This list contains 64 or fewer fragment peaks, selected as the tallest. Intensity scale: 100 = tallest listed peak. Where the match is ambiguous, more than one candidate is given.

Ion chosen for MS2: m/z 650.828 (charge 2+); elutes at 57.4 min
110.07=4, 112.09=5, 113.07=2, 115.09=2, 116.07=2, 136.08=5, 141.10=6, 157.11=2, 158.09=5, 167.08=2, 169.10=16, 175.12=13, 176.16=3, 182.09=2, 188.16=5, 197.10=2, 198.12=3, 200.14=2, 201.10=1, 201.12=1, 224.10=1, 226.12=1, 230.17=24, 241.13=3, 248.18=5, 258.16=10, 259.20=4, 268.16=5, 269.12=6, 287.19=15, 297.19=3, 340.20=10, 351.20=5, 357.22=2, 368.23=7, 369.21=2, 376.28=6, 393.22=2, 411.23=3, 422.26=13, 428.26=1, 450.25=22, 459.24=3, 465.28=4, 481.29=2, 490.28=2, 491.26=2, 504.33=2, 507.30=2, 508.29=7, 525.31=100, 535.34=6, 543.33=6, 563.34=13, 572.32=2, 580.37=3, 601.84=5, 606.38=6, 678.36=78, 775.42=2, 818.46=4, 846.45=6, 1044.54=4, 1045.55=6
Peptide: [TMT6plex]-GYLDPAVT[Phospho]R
ID confidence: secure, 99%
Mods: a TMT 6/10/11-plex tag on the N-terminus and phosphorylation on T8
Molecular formula: C52[13C]4H91N13[15N]O19P
Calculated mass: 1299.6427 Da
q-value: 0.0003
Protein match: Formin-like protein 2 (FMNL2, Q96PY5)
Measured neutral mass: 1299.641 Da
Matched peaks: imm R-NH3 (112.09); imm Y (136.08); internal-PA-CO (141.10); y1-H2O (157.11); y1-NH3 (158.09); internal-PA (169.10); y1 (175.12); intact tag (230.17); y2-H3PO4 (258.16); a1 (259.20); internal-PAV (268.16); b1 (287.19); y3-H3PO4 (357.22); a2 (422.26); y4-H3PO4 (428.26); b2 (450.25); y5-H3PO4 (525.31); a3 (535.34); b3 (563.34); precursor-H3PO4^2 (601.84); b4 (678.36); b5 (775.42); a6 (818.46); b6 (846.45)

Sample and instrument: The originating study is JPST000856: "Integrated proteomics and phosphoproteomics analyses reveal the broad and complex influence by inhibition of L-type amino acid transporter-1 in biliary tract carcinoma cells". The analysed material came from Homo sapiens. Recorded for this sample: strain: KKU-100; material: biliary tract cancer cells; extract: IMAC phosphopeptide enrichment. Proteolytic enzyme: trypsin. Run on Q Exactive.